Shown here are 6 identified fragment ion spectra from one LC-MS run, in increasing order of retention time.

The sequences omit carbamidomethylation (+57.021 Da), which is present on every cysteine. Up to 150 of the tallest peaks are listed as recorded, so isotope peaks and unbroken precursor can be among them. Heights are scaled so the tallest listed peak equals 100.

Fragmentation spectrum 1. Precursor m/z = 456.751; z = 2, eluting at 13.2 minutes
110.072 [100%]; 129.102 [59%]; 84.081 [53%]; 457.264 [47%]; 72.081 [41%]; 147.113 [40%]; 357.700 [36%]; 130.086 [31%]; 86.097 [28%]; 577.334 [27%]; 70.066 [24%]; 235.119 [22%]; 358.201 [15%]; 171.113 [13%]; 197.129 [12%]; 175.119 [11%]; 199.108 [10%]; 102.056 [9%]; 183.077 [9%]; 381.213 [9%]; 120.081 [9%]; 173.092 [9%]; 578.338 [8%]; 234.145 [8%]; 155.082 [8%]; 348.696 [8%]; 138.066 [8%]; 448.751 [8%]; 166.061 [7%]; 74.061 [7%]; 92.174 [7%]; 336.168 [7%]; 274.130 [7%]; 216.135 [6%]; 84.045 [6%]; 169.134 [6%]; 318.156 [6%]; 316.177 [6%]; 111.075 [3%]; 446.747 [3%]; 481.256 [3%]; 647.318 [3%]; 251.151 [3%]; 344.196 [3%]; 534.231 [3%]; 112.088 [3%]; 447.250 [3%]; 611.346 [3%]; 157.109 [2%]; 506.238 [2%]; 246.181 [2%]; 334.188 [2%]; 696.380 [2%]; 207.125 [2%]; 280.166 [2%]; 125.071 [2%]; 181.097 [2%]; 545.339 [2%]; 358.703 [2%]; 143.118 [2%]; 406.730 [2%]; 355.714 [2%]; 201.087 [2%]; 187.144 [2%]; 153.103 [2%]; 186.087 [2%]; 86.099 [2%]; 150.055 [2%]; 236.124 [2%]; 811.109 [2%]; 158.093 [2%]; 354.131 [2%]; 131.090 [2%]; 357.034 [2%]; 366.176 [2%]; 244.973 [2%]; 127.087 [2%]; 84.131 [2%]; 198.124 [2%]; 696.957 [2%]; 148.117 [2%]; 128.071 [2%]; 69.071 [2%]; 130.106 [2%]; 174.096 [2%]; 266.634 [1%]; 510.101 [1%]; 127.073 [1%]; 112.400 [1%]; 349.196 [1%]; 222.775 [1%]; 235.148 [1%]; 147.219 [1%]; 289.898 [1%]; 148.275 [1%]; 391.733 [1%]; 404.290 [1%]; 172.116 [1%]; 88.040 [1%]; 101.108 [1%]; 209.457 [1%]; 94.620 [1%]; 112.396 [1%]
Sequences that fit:
1. TPHPVFSK (99%)
Matched peaks: y1 at 147.11, y2 at 234.15, y3 at 381.21, y5 at 577.33, y6 2+ at 357.70, b2 at 199.11, b3 at 336.17, y1-H2O at 129.10, y1-NH3 at 130.09, y2-H2O at 216.14, y5-H2O 2+ at 280.17, y6-H2O at 696.38, y6-H2O 2+ at 348.70, b2-H2O at 181.10, b3-H2O at 318.16, a1 at 74.06, a2 at 171.11, internal PV-CO at 169.13, internal PV at 197.13, internal PH-CO at 207.13, internal PH at 235.12, internal HPV at 334.19, internal PVF at 344.20, internal HPVF at 481.26, imm. P at 70.07, imm. V at 72.08, imm. K-NH3 at 84.08, imm. K at 101.11, imm. H at 110.07, imm. F at 120.08, imm. H isotope at 111.08, y1-H2O isotope at 130.11, y1-NH3 isotope at 131.09, y1 isotope at 148.12, a2 isotope at 172.12, y2 isotope at 235.15, internal PH isotope at 236.12, y6-H2O 2+ isotope at 349.20, y6 2+ isotope at 358.20, y6 2+ 2nd isotope at 358.70, y5 isotope at 578.34

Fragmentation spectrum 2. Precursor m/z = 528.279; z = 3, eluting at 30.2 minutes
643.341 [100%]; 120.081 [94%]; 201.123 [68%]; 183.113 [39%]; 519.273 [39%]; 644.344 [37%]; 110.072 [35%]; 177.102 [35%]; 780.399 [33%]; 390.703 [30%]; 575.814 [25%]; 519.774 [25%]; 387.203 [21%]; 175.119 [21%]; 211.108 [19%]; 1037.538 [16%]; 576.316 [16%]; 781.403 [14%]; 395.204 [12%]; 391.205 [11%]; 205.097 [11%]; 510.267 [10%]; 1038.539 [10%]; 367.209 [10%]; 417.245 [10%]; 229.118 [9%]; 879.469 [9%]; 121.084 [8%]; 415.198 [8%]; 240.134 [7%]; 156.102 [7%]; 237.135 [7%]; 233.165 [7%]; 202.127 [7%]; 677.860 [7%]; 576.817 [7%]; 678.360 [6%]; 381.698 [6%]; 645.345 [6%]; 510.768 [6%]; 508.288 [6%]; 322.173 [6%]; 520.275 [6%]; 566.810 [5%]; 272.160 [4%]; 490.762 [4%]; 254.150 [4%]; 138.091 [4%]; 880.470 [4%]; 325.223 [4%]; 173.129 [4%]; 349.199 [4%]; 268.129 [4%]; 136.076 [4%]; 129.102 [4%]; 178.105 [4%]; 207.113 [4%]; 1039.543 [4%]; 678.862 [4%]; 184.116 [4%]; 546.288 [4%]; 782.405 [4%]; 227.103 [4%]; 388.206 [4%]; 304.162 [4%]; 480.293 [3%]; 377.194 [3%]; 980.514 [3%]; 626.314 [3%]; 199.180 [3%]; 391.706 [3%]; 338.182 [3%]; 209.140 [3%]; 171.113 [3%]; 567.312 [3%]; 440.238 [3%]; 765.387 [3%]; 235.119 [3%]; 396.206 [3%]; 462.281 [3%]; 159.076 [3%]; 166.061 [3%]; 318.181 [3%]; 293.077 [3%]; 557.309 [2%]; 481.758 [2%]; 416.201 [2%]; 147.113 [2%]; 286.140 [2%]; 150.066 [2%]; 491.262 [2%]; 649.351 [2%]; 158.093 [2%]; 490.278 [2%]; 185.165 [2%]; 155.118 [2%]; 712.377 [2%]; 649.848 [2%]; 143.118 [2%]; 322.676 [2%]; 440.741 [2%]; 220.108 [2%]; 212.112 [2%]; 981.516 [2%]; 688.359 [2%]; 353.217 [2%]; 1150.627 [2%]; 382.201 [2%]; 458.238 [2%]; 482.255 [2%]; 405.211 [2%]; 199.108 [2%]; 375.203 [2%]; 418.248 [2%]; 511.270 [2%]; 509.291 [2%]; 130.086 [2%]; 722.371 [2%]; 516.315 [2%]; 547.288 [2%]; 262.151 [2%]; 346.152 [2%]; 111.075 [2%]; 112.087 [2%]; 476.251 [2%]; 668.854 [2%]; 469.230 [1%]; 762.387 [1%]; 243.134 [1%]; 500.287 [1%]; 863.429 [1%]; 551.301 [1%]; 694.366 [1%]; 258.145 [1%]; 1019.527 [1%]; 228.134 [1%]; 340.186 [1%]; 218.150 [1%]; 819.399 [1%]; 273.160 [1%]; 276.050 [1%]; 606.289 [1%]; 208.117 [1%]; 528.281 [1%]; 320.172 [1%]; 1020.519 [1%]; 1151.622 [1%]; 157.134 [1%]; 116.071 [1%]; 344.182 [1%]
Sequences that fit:
1. EVGFIGTVHPELER (99%)
Matched peaks: y1 at 175.12, y2 at 304.16, y3 at 417.25, y5 at 643.34, y5 2+ at 322.17, y6 at 780.40, y6 2+ at 390.70, y7 at 879.47, y7 2+ at 440.24, y8 at 980.51, y8 2+ at 490.76, y10 at 1150.63, y10 2+ at 575.81, y11 2+ at 649.35, y12 2+ at 677.86, b2 at 229.12, b3 at 286.14, b5 at 546.29, b10 at 1037.54, b10 2+ at 519.27, y1-NH3 at 158.09, y5-NH3 at 626.31, y6-H2O at 762.39, y6-H2O 2+ at 381.70, y8-H2O 2+ at 481.76, y10-H2O 2+ at 566.81, y12-H2O 2+ at 668.85, b2-H2O at 211.11, b3-H2O at 268.13, b4-H2O at 415.20, b10-H2O at 1019.53, b10-H2O 2+ at 510.27, a2 at 201.12, a3 at 258.15, parent 3+ at 528.28, internal IG-CO at 143.12, internal GT at 159.08, internal IG at 171.11, internal GF-CO at 177.10, internal PE-CO at 199.11, internal GF at 205.10, internal VH-CO at 209.14, internal PE at 227.10, internal HP at 235.12, internal VH at 237.14, internal EL at 243.13, internal IGT-H2O at 254.15, internal IGT at 272.16, internal GFI at 318.18, internal TVH-H2O at 320.17, internal TVH at 338.18, internal PEL at 340.19, internal GFIG at 375.20, internal GTVH at 395.20, internal PELE at 469.23, imm. H at 110.07, imm. R-NH3 at 112.09, imm. F at 120.08, imm. H isotope at 111.08, imm. F isotope at 121.08, internal GF-CO isotope at 178.11, a2 isotope at 202.13, b2-H2O isotope at 212.11, y5 2+ isotope at 322.68, y6-H2O 2+ isotope at 382.20, y6 2+ isotope at 391.21, y6 2+ 2nd isotope at 391.71, internal GTVH isotope at 396.21, b4-H2O isotope at 416.20, y3 isotope at 418.25, y7 2+ isotope at 440.74, y8-H2O 2+ isotope at 482.26, y8 2+ isotope at 491.26, b10-H2O 2+ isotope at 510.77, b10-H2O 2+ 2nd isotope at 511.27, b10 2+ isotope at 519.77, b10 2+ 2nd isotope at 520.28, b5 isotope at 547.29, y10-H2O 2+ isotope at 567.31, y10 2+ isotope at 576.32, y10 2+ 2nd isotope at 576.82, y5 isotope at 644.34, y5 2nd isotope at 645.35, y11 2+ isotope at 649.85, y12 2+ isotope at 678.36, y12 2+ 2nd isotope at 678.86, y6 isotope at 781.40, y6 2nd isotope at 782.41, y7 isotope at 880.47, y8 isotope at 981.52, b10 isotope at 1038.54, b10 2nd isotope at 1039.54, y10 isotope at 1151.62

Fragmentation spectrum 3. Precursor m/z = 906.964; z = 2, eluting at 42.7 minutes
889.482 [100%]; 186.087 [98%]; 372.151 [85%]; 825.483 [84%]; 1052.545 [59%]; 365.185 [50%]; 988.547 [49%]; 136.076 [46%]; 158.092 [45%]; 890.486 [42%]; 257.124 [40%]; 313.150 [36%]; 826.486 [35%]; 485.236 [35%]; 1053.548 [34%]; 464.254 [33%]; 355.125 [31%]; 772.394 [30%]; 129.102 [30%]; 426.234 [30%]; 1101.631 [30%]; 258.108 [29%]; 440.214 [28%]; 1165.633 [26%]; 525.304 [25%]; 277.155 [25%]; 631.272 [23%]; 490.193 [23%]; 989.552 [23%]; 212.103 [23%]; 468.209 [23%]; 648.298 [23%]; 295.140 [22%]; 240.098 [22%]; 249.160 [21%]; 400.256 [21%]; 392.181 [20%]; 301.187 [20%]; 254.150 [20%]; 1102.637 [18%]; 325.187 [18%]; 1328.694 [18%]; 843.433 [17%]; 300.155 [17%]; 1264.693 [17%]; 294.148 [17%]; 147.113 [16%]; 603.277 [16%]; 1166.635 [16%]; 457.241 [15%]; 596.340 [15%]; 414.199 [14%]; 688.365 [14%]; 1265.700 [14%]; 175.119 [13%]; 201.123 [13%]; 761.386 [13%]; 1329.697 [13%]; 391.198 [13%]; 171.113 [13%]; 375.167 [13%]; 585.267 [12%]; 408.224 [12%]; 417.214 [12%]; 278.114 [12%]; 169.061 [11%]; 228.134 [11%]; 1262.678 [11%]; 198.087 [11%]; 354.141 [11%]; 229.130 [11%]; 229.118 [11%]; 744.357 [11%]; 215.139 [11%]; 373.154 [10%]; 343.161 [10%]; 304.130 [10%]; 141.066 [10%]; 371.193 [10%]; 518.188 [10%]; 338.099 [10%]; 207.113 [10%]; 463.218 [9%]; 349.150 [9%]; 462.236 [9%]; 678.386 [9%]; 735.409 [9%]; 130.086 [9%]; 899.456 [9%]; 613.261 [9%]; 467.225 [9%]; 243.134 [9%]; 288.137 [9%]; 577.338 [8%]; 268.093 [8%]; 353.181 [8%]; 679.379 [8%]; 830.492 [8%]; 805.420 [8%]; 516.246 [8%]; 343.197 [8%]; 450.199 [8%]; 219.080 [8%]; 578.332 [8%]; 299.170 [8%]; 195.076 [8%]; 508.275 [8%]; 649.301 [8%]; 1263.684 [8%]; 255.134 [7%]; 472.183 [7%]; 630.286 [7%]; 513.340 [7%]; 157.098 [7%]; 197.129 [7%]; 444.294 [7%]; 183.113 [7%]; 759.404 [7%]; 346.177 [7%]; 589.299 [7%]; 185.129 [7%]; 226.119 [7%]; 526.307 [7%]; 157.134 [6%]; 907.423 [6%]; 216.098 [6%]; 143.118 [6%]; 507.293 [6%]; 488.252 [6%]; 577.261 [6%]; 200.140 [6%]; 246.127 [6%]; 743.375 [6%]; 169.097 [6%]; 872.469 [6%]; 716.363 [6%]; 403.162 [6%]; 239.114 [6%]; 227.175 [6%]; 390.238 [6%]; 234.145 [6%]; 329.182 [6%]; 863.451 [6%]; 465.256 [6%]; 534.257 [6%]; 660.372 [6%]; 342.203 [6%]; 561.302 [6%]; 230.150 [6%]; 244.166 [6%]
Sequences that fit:
1. NAADLYLYPNTLVAM(+15.99)K (99%)
Matched peaks: y1 at 147.11, y2 at 294.15, y3 at 365.19, y4 at 464.25, y5 at 577.34, y6 at 678.39, y8 at 889.48, y9 at 1052.55, y10 at 1165.63, y11 at 1328.69, b2 at 186.09, b3 at 257.12, b4 at 372.15, b5 at 485.24, b6 at 648.30, b7 at 761.39, y1-H2O at 129.10, y1-NH3 at 130.09, y2-CH4SO at 230.15, y3-CH4SO at 301.19, y4-CH4SO at 400.26, y5-CH4SO at 513.34, y6-H2O at 660.37, y8-CH4SO at 825.48, y9-CH4SO at 988.55, y10-CH4SO at 1101.63, y11-CH4SO at 1264.69, y14-H2O 2+ at 805.42, b2-NH3 at 169.06, b3-H2O at 239.11, b3-NH3 at 240.10, b4-H2O at 354.14, b4-NH3 at 355.13, b5-H2O at 467.23, b5-NH3 at 468.21, b6-H2O at 630.29, b6-NH3 at 631.27, b7-H2O at 743.38, b7-NH3 at 744.36, a2 at 158.09, a3 at 229.13, a5 at 457.24, internal VA-CO at 143.12, internal VA at 171.11, internal TL-H2O at 197.13, internal NT-H2O at 198.09, internal DL-CO at 201.12, internal PN at 212.10, internal TL at 215.14, internal NT at 216.10, internal AM(+15.99) at 219.08, internal DL at 229.12, internal LY-CO at 249.16, internal AAD at 258.11, internal LY at 277.16, internal PNT-H2O at 295.14, internal ADL at 300.16, internal PNT at 313.15, internal NTL at 329.18, internal AADL at 371.19, internal YPN at 375.17, internal LYL at 390.24, internal DLY at 392.18, internal PNTL at 426.23, internal ADLY at 463.22, internal LYPN at 488.25, internal PNTLV at 525.30, internal PNTLVA at 596.34, imm. Y at 136.08, b4 isotope at 373.15, y4 isotope at 465.26, internal PNTLV isotope at 526.31, b6 isotope at 649.30, y8-CH4SO isotope at 826.49, y8 isotope at 890.49, y9-CH4SO isotope at 989.55, y9 isotope at 1053.55, y10-CH4SO isotope at 1102.64, y10 isotope at 1166.64, y11-CH4SO isotope at 1265.70, y11 isotope at 1329.70

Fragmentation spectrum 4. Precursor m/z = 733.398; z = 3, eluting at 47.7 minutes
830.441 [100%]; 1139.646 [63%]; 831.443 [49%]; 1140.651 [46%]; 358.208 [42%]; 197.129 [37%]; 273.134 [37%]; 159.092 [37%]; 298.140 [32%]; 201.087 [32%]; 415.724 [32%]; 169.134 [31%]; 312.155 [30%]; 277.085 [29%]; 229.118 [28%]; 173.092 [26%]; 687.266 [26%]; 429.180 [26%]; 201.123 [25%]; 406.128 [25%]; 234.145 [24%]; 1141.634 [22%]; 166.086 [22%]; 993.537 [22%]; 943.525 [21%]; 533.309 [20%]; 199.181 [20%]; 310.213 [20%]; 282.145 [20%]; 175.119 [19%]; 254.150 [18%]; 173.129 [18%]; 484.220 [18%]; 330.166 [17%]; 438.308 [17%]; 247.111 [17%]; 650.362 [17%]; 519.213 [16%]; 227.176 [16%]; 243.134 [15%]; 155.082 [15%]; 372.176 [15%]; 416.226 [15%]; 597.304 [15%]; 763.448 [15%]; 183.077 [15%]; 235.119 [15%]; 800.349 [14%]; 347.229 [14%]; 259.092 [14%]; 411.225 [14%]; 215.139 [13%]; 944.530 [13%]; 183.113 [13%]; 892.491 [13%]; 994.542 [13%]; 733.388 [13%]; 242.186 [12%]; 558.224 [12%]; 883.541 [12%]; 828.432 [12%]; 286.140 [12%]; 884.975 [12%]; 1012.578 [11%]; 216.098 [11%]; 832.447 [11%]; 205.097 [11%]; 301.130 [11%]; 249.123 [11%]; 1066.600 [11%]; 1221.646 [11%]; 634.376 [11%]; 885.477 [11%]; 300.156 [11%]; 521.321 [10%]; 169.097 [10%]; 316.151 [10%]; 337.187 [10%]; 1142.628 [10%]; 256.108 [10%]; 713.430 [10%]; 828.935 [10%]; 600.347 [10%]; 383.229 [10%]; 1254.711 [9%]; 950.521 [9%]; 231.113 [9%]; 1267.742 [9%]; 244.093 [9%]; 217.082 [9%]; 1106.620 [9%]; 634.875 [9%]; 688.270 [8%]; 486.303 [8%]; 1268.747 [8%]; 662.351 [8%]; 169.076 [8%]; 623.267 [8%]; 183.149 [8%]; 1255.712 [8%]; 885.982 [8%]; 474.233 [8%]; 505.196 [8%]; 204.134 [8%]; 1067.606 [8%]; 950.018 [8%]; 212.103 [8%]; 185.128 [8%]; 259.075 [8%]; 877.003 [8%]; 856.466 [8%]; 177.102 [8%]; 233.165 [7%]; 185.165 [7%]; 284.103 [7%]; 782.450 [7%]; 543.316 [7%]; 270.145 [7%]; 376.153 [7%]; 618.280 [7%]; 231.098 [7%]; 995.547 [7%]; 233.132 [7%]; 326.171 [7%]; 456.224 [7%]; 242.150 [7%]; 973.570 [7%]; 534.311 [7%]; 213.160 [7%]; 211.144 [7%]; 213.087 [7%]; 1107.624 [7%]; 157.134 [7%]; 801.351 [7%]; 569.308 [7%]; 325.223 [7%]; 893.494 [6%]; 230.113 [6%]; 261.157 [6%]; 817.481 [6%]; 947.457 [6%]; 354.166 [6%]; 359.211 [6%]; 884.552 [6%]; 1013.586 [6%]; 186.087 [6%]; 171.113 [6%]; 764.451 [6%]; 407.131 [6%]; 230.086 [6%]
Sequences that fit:
1. EAVM(+15.99)EEIIKPVLPAEWLSK (99%)
Matched peaks: y2 at 234.15, y3 at 347.23, y4 at 533.31, y5 at 662.35, y7 at 830.44, y7 2+ at 415.72, y8 at 943.53, y10 at 1139.65, y11 at 1267.74, y11 2+ at 634.38, y16 2+ at 950.02, b2 at 201.09, b3 at 300.16, b2-H2O at 183.08, b3-H2O at 282.15, b4-H2O at 429.18, b5-H2O at 558.22, b6-H2O at 687.27, b7-H2O at 800.35, b9-CH4SO at 995.55, a2 at 173.09, internal PAE at 298.14, internal PVL at 310.21, internal KPV at 325.22, internal EEI-H2O at 354.17, internal EEI at 372.18, internal VM(+15.99)E at 376.15, internal M(+15.99)EE at 406.13, internal LPAE at 411.23, internal IKPV at 438.31, internal PAEW at 484.22, internal VM(+15.99)EE at 505.20, internal M(+15.99)EEI at 519.21, internal PAEWL at 597.30, imm. W at 159.09, internal M(+15.99)EE isotope at 407.13, y7 2+ isotope at 416.23, y4 isotope at 534.31, y11 2+ isotope at 634.88, b6-H2O isotope at 688.27, b7-H2O isotope at 801.35, y7 isotope at 831.44, y7 2nd isotope at 832.45, y8 isotope at 944.53, y16 2+ isotope at 950.52, y10 isotope at 1140.65, y11 isotope at 1268.75
Probably mixed in: IDTVLGDASALEEGLLNKPGGK (3+), giving y2 at 204.13, b2 at 229.12, y3 at 261.16, b3 at 330.17, y4 at 358.21, y5 at 486.30, y6 at 600.35, y7 at 713.43, y9 at 883.54, y10 at 1012.58, y12 at 1254.71

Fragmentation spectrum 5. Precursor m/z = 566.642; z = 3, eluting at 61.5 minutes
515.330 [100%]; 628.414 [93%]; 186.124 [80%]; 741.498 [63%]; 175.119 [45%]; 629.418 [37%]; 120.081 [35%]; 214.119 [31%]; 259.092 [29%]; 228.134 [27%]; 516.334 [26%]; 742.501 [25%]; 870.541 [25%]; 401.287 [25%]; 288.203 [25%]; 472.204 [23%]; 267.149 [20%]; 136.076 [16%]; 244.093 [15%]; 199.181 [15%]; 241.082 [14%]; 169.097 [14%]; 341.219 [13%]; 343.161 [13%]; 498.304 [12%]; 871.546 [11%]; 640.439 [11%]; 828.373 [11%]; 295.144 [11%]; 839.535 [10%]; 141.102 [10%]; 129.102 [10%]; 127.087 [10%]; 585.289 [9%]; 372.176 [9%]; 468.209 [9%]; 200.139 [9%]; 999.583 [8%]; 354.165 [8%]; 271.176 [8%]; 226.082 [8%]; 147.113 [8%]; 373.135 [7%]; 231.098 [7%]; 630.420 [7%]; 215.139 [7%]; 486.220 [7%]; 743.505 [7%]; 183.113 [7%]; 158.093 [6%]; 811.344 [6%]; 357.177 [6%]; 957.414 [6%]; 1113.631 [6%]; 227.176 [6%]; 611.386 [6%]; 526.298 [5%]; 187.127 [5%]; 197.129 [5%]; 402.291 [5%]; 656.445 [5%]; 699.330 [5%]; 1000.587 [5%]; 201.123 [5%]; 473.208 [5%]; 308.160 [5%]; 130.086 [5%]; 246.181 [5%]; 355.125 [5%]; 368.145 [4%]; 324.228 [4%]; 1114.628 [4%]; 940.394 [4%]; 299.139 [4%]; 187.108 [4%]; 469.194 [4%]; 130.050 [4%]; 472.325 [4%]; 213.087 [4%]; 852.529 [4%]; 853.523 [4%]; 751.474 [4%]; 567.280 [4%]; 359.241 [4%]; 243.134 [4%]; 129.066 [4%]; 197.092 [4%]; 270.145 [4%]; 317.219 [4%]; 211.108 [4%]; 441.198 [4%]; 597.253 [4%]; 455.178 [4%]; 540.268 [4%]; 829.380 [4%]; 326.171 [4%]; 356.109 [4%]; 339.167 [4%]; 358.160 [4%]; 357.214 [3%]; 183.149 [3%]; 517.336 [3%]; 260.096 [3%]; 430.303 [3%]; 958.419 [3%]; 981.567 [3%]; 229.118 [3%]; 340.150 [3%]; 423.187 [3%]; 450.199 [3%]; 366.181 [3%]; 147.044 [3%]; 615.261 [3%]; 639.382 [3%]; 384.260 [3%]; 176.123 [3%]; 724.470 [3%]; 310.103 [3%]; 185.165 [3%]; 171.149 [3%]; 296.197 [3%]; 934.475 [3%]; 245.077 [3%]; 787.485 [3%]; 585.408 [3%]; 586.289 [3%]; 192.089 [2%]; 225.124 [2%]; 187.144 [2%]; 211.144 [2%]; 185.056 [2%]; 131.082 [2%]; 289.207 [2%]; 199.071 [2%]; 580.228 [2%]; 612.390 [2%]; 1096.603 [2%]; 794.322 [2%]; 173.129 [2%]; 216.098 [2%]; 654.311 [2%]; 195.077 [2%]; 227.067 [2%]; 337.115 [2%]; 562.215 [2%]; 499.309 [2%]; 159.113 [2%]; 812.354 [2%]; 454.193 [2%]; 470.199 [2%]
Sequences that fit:
1. NVEELNEELLNLLR (99%)
Matched peaks: y1 at 175.12, y2 at 288.20, y3 at 401.29, y4 at 515.33, y5 at 628.41, y6 at 741.50, y7 at 870.54, y8 at 999.58, y9 at 1113.63, b2 at 214.12, b3 at 343.16, b4 at 472.20, b5 at 585.29, b6 at 699.33, b7 at 828.37, b8 at 957.41, y1-NH3 at 158.09, y2-NH3 at 271.18, y3-NH3 at 384.26, y4-NH3 at 498.30, y5-NH3 at 611.39, y6-NH3 at 724.47, y7-H2O at 852.53, y8-H2O at 981.57, y9-NH3 at 1096.60, b2-NH3 at 197.09, b4-H2O at 454.19, b4-NH3 at 455.18, b7-NH3 at 811.34, b8-NH3 at 940.39, a2 at 186.12, internal LL-CO at 199.18, internal LN-CO at 200.14, internal VE-CO at 201.12, internal VE-H2O at 211.11, internal EL-CO at 215.14, internal NE-CO at 216.10, internal EL-H2O at 225.12, internal NE-H2O at 226.08, internal LL at 227.18, internal LN at 228.13, internal VE at 229.12, internal EE-CO at 231.10, internal EE-H2O at 241.08, internal EL at 243.13, internal NE at 244.09, internal EE at 259.09, internal ELN-H2O at 339.17, internal VEE-H2O at 340.15, internal LLN at 341.22, internal EEL-H2O at 354.17, internal NEE-H2O at 355.13, internal ELN at 357.18, internal VEE at 358.16, internal EEL at 372.18, internal NEE at 373.14, internal EELN at 486.22, y1 isotope at 176.12, a2 isotope at 187.13, internal EE isotope at 260.10, y2 isotope at 289.21, y3 isotope at 402.29, b4 isotope at 473.21, y4-NH3 isotope at 499.31, y4 isotope at 516.33, y4 2nd isotope at 517.34, b5 isotope at 586.29, y5-NH3 isotope at 612.39, y5 isotope at 629.42, y5 2nd isotope at 630.42, y6 isotope at 742.50, y6 2nd isotope at 743.51, b7-NH3 isotope at 812.35, b7 isotope at 829.38, y7 isotope at 871.55, b8 isotope at 958.42, y8 isotope at 1000.59, y9 isotope at 1114.63

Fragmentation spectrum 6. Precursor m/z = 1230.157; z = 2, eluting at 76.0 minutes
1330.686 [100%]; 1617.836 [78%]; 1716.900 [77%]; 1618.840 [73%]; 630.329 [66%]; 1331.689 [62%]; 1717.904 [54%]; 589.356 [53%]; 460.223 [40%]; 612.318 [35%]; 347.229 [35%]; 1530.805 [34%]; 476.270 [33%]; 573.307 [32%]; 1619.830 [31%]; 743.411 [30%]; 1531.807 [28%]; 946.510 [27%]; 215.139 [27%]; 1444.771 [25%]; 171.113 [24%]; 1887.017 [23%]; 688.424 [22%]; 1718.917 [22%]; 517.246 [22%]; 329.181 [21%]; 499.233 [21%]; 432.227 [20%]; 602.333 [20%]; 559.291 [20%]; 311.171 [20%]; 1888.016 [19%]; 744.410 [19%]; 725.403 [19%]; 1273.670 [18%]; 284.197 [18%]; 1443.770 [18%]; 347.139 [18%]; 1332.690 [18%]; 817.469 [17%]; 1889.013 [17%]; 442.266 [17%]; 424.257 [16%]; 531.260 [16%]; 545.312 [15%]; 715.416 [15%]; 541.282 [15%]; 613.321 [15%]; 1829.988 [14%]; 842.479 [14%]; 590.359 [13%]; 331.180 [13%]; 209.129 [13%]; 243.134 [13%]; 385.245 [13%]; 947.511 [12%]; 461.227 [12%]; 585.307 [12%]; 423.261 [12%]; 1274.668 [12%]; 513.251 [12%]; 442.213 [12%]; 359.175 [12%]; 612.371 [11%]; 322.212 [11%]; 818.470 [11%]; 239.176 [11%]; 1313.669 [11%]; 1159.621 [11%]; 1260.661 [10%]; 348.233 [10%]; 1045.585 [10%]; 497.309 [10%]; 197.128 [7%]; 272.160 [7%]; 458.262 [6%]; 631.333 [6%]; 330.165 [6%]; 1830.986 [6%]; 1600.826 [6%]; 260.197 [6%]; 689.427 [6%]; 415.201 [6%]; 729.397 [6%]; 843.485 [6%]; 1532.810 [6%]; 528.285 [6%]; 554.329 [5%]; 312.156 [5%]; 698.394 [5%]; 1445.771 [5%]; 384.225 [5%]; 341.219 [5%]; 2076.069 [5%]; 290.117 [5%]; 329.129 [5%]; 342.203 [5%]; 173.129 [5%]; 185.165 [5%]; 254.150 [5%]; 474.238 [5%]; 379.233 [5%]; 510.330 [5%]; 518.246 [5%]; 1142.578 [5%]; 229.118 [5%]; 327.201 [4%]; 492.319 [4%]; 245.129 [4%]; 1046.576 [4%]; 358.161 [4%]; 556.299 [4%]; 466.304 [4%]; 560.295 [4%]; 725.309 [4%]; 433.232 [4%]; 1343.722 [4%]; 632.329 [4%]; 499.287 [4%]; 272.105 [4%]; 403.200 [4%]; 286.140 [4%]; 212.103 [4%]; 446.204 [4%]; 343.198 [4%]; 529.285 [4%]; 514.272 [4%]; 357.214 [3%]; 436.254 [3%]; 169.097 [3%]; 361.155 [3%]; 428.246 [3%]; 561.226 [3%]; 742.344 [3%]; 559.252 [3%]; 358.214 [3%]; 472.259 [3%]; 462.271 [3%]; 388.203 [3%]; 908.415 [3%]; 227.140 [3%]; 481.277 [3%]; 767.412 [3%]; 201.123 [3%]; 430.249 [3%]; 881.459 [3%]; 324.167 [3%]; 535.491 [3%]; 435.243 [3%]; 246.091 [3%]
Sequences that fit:
1. AVITGMGIVSSIGNNVEEVLESLK (99%)
Matched peaks: y2 at 260.20, y3 at 347.23, y4 at 476.27, y5 at 589.36, y6 at 688.42, y7 at 817.47, y8 at 946.51, y9 at 1045.59, y10 at 1159.62, y11 at 1273.67, y12 at 1330.69, y13 at 1443.77, y14 at 1530.81, y15 at 1617.84, y16 at 1716.90, y17 at 1829.99, y18 at 1887.02, b2 at 171.11, b3 at 284.20, b4 at 385.25, b5 at 442.27, b6 at 573.31, b7 at 630.33, b8 at 743.41, b9 at 842.48, y4-H2O at 458.26, y12-NH3 at 1313.67, b5-H2O at 424.26, b7-H2O at 612.32, b8-H2O at 725.40, a6 at 545.31, a7 at 602.33, a8 at 715.42, internal SI-CO at 173.13, internal IT-H2O at 197.13, internal SI at 201.12, internal IT at 215.14, internal VE at 229.12, internal LE at 243.13, internal GMG at 246.09, internal ITG-H2O at 254.15, internal TGM-H2O at 272.11, internal ITG at 272.16, internal TGM at 290.12, internal LES-H2O at 312.16, internal LES at 330.17, internal EVL at 342.20, internal TGMG at 347.14, internal GIVS at 357.21, internal VEE at 358.16, internal GMGI at 359.18, internal ITGM at 403.20, y3 isotope at 348.23, y5 isotope at 590.36, b7-H2O isotope at 613.32, b7 isotope at 631.33, y6 isotope at 689.43, b8 isotope at 744.41, y7 isotope at 818.47, b9 isotope at 843.49, y8 isotope at 947.51, y11 isotope at 1274.67, y12 isotope at 1331.69, y12 2nd isotope at 1332.69, y13 isotope at 1444.77, y13 2nd isotope at 1445.77, y14 isotope at 1531.81, y14 2nd isotope at 1532.81, y15 isotope at 1618.84, y15 2nd isotope at 1619.83, y16 isotope at 1717.90, y16 2nd isotope at 1718.92, y17 isotope at 1830.99, y18 isotope at 1888.02, y18 2nd isotope at 1889.01

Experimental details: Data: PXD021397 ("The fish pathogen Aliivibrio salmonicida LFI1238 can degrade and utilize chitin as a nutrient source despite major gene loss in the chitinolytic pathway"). Taxon: Aliivibrio salmonicida LFI1238. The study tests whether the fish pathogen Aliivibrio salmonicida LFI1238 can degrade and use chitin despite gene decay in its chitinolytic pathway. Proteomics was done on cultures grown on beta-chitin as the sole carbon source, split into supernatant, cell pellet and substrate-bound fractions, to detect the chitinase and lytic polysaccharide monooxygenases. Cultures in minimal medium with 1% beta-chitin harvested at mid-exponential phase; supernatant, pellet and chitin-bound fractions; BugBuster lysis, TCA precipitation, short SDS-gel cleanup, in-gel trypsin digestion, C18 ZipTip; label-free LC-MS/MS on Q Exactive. The sample: strain: LFI1238; medium: minimal medium with 1% beta-chitin as sole carbon source; time: mid-exponential phase. Protease used: trypsin. Precursors were fragmented using HCD; instrument: Q Exactive.